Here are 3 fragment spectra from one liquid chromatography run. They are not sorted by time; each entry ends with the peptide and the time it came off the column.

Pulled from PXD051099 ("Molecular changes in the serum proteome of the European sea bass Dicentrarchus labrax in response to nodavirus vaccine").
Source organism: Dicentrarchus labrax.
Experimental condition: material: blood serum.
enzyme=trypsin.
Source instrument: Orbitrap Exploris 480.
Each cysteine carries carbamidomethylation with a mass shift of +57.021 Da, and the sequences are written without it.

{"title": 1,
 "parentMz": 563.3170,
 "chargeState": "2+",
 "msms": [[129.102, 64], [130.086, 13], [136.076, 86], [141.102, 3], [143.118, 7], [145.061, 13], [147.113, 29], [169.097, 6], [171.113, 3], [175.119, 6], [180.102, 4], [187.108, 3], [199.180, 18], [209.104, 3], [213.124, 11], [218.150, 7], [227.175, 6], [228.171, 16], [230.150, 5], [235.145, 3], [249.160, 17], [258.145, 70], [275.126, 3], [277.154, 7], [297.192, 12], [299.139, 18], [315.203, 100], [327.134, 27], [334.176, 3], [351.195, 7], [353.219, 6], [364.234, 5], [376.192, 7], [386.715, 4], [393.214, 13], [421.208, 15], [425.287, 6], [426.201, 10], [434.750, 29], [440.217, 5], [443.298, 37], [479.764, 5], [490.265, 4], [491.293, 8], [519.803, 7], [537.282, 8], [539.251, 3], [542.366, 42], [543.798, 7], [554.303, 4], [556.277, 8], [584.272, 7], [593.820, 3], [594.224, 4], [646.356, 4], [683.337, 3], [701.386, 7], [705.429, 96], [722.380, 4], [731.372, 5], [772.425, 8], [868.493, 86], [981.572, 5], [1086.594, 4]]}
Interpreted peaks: [(147.113, "y1"), (218.150, "y2"), (315.203, "y3"), (443.298, "y4"), (542.366, "y5"), (705.429, "y6"), (353.219, "y6^2"), (868.493, "y7"), (434.750, "y7^2"), (981.572, "y8"), (491.293, "y8^2"), (519.803, "y9^2"), (145.061, "b2"), (258.145, "b3"), (421.208, "b4"), (584.272, "b5"), (683.337, "b6"), (490.265, "b9^2"), (129.102, "y1-H2O"), (130.086, "y1-NH3"), (297.192, "y3-H2O"), (425.287, "y4-H2O"), (230.150, "a3"), (393.214, "a4"), (556.277, "a5"), (141.102, "internal PA-CO"), (143.118, "internal GL-CO"), (169.097, "internal PA"), (171.113, "internal GL"), (228.171, "internal VK"), (249.160, "internal LY-CO"), (277.154, "internal LY"), (299.139, "internal YY-CO"), (327.134, "internal YY"), (334.176, "internal GLY"), (426.201, "internal YYV"), (440.217, "internal LYY"), (136.076, "Imm-Y")]
Candidates:
  SGLYYVKPAK: confident
tR = 30.6 min

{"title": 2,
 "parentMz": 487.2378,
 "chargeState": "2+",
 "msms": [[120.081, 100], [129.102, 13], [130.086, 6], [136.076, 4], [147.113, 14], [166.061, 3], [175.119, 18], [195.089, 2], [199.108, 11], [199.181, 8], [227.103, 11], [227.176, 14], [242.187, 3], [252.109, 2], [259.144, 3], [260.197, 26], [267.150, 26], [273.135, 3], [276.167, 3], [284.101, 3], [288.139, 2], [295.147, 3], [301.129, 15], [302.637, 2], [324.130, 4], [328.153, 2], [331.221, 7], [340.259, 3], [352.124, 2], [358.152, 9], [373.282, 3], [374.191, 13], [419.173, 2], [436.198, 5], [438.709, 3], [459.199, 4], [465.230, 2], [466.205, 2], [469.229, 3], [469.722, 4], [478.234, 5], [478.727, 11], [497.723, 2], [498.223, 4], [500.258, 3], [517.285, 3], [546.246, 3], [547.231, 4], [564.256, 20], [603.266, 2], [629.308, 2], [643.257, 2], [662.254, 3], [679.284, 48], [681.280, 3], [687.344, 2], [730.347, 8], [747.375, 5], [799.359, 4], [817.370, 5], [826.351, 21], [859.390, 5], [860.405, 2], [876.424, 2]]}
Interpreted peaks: [(175.119, "y1"), (331.221, "y2"), (517.285, "y4"), (259.144, "y4^2"), (747.375, "y6"), (374.191, "y6^2"), (876.424, "y7"), (438.709, "y7^2"), (227.103, "b2"), (328.153, "b3"), (643.257, "b6"), (799.359, "b7"), (500.258, "y4-NH3"), (730.347, "y6-NH3"), (859.390, "y7-NH3"), (199.108, "a2"), (478.234, "prec-H2O^2"), (478.727, "prec-NH3^2")]
Candidates:
  PETEGERR: confident
tR = 30.3 min

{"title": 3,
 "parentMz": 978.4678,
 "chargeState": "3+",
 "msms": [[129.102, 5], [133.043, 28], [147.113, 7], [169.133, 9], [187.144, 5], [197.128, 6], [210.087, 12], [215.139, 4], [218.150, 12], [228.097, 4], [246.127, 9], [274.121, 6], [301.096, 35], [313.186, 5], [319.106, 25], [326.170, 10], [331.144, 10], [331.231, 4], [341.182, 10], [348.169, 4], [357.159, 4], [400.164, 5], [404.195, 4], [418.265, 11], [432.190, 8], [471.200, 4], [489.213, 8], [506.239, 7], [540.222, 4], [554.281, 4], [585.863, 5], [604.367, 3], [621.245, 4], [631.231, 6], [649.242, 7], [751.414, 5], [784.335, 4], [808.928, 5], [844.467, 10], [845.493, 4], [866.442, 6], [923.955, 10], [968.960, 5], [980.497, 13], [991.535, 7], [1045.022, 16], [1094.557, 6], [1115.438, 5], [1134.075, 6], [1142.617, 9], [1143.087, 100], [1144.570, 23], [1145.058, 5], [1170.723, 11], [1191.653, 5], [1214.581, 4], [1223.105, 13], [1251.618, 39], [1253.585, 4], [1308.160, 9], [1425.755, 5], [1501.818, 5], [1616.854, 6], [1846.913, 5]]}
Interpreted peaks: [(147.113, "y1"), (218.150, "y2"), (331.231, "y3"), (418.265, "y4"), (604.367, "y6"), (1170.723, "y11"), (585.863, "y11^2"), (1501.818, "y14"), (751.414, "y14^2"), (1616.854, "y15"), (808.928, "y15^2"), (866.442, "y16^2"), (1846.913, "y17"), (923.955, "y17^2"), (980.497, "y18^2"), (1045.022, "y19^2"), (1094.557, "y20^2"), (1143.087, "y21^2"), (1223.105, "y22^2"), (1251.618, "y23^2"), (1308.160, "y24^2"), (319.106, "b3"), (432.190, "b4"), (489.213, "b5"), (649.242, "b6"), (129.102, "y1-H2O"), (1134.075, "y21-H2O^2"), (1214.581, "y22-NH3^2"), (301.096, "b3-H2O"), (471.200, "b5-H2O"), (631.231, "b6-H2O"), (404.195, "a4"), (621.245, "a6"), (169.133, "internal PV-CO"), (197.128, "internal PV"), (246.127, "internal CL-CO"), (274.121, "internal CL"), (326.170, "internal PVE"), (331.144, "internal CLG"), (357.159, "internal CPV"), (554.281, "internal PVEID"), (133.043, "Imm-C(cam)")]
Candidates:
  ASCLGCPVEIDDN(deam)SEDLRSPLSVSIAK: confident
tR = 77.3 min